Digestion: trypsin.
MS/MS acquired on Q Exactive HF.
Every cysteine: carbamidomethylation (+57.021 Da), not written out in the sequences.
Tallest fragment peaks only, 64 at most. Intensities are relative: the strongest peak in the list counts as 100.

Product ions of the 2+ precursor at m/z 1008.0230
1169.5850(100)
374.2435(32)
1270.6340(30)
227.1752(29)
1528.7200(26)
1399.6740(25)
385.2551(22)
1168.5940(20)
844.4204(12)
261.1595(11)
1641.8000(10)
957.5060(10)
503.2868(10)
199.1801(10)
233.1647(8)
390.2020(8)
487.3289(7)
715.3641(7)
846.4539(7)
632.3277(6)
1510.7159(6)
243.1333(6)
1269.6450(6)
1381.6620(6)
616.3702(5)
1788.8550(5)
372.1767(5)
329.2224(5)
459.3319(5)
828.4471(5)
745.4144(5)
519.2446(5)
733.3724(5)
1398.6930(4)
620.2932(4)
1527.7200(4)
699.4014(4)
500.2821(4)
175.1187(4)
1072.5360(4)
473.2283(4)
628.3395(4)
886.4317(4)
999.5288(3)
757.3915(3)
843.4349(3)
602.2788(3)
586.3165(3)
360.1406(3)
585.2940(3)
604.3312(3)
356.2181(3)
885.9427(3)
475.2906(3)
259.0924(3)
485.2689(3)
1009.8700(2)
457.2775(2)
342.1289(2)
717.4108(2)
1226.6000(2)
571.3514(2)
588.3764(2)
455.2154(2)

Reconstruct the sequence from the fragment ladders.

The precursor sits at m/z 1008.0230 with charge 2+, so the neutral mass is 2014.031 Da.

y ladder (C-terminus first), start = water + proton (19.018):
y1 175.1187: +156.1009 = R
y3 385.2551: +210.1364 = a gap that may be L/I + P (this step gives no order)
y4 500.2821: +115.0270 = D
y5 628.3395: +128.0574 = Q
y6 757.3915: +129.0520 = maybe E
y7 844.4204: +87.0289 = S
y8 957.5060: +113.0856 = L/I
y9 1072.5360: +115.0300 = D
y10 1169.5850: +97.0490 = P
y11 1270.6340: +101.0490 = T
y12 1399.6740: +129.0400 = E
y13 1528.7200: +129.0460 = E
y14 1641.8000: +113.0800 = L/I
y15 1788.8550: +147.0550 = F
Interval from the last y ion to the full peptide (MH+): 226.18 = maybe L/I + L/I

b ladder (N-terminus first), start = proton (1.007):
b2 227.1752: +226.1679 = maybe L/I + L/I
b3 374.2435: +147.0683 = F
b4 487.3289: +113.0854 = L/I
b5 616.3702: +129.0413 = E
b6 745.4144: +129.0442 = E
b7 846.4539: +101.0395 = T

That gives [gap 226.1679]FLEETPDLS[gap 129.0520]QD[gap 210.1364]R; these steps do not settle the rest. Mass does not tell L from I, so L stands for either.

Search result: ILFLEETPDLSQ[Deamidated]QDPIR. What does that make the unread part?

IL weighs 226.168, for the gap of 226.1679.
Q[Deamidated] weighs 129.043, for the gap of 129.0520.
PI weighs 210.137, for the gap of 210.1364.
Calculated mass 2014.026 Da; observed 2014.031 Da.

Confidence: fairly confident, 90%
Other candidates: ILFLEETPDLSQQ[Deamidated]DPIR, doubtful, 10%
What each peak is (first sequence): {"y10": 1169.59, "b3": 374.24, "y11": 1270.63, "b2": 227.18, "y13": 1528.72, "y12": 1399.67, "y3": 385.26, "y7": 844.42, "LF internal": 261.16, "y14": 1641.80, "y8": 957.51, "LFLE internal": 503.29, "a2": 199.18, "LF-CO internal": 233.16, "FLE internal": 390.20, "b4": 487.33, "b7": 846.45, "y13-H2O": 1510.72, "LE internal": 243.13, "y12-H2O": 1381.66, "b5": 616.37, "y15": 1788.86, "LEE internal": 372.18, "a4": 459.33, "b7-H2O": 828.45, "b6": 745.41, "FLEE internal": 519.24, "y4": 500.28, "y1": 175.12, "y9": 1072.54, "LEET internal": 473.23, "y5": 628.34, "y15-NH3^2+": 886.43, "y6": 757.39, "EET internal": 360.14, "y10^2+": 585.29, "y15-H2O^2+": 885.94, "EE internal": 259.09, "EET-H2O internal": 342.13, "a5": 588.38}